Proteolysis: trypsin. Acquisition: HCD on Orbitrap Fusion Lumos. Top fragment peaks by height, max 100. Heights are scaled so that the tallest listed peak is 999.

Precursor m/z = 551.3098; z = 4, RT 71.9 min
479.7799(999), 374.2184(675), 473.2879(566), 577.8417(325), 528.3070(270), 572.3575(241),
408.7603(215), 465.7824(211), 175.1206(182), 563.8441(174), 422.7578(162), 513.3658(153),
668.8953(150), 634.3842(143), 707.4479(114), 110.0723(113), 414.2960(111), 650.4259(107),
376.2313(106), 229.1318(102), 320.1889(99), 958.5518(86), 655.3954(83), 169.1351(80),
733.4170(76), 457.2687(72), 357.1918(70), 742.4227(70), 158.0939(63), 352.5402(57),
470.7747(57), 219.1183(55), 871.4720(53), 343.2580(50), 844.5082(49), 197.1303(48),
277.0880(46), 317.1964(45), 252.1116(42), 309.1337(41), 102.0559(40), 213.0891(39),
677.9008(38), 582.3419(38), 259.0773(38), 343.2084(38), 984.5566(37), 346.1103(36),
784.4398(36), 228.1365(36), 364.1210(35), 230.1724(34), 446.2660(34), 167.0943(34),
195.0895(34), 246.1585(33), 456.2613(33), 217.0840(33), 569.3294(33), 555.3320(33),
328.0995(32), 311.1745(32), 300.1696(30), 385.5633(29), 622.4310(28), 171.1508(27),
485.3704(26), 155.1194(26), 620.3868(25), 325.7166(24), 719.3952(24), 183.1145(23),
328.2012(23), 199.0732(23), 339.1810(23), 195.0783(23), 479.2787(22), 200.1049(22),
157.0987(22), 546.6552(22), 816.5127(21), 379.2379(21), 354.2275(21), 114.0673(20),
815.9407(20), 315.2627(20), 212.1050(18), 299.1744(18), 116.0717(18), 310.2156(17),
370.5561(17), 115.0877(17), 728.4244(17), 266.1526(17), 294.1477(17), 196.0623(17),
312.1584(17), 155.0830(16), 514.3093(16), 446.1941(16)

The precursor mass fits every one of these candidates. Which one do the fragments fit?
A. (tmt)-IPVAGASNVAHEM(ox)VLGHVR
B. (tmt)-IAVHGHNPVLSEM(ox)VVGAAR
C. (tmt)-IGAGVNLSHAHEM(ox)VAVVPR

B

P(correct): 99%
Annotated peaks: 102.0559 is imm. E; 110.0723 is imm. H; 157.0987 is int(VG); 158.0939 is y1-NH3; 167.0943 is int(HG-CO); 169.1351 is int(PV-CO); 175.1206 is y1; 195.0895 is int(HG); 197.1303 is int(PV); 199.0732 is int(SE-H2O); 200.1049 is int(GAA); 212.1050 is int(NP); 217.0840 is int(SE); 228.1365 is int(VGA); 229.1318 is y2-NH3; 230.1724 is tag ion; 246.1585 is y2; 252.1116 is int(HN); 259.0773 is int(EM(ox)-H2O); 277.0880 is int(EM(ox)); 299.1744 is int(VGAA); 300.1696 is y3-NH3; 309.1337 is int(GHN); 310.2156 is int(PVL); 311.1745 is int(NPV); 315.2627 is a1; 317.1964 is y3; 320.1889 is b7 3+; 325.7166 is b4 2+; 343.2580 is b1; 346.1103 is int(SEM(ox)-H2O); 352.5402 is b8 3+; 354.2275 is b5 2+; 357.1918 is y4-NH3; 364.1210 is int(SEM(ox)); 374.2184 is y4; 385.5633 is b9 3+; 414.2960 is b2; 422.7578 is b6 2+; 446.1941 is int(HGHN); 456.2613 is y5-NH3; 470.7747 is b7-H2O 2+; 473.2879 is y5; 479.7799 is b7 2+; 485.3704 is a3; 513.3658 is b3; 528.3070 is b8 2+; 555.3320 is y6-NH3; 569.3294 is b9-NH3 2+; 572.3575 is y6; 577.8417 is b9 2+; 622.4310 is a4; 634.3842 is b10 2+; 650.4259 is b4; 655.3954 is y7-CH4SO; 668.8953 is b11-H2O 2+; 677.9008 is b11 2+; 707.4479 is b5; 719.3952 is y7; 733.4170 is b12-H2O 2+; 742.4227 is b12 2+; 784.4398 is y8-CH4SO; 815.9407 is b13 2+; 816.5127 is a6; 844.5082 is b6; 871.4720 is y9-CH4SO; 958.5518 is b7; 984.5566 is y10-CH4SO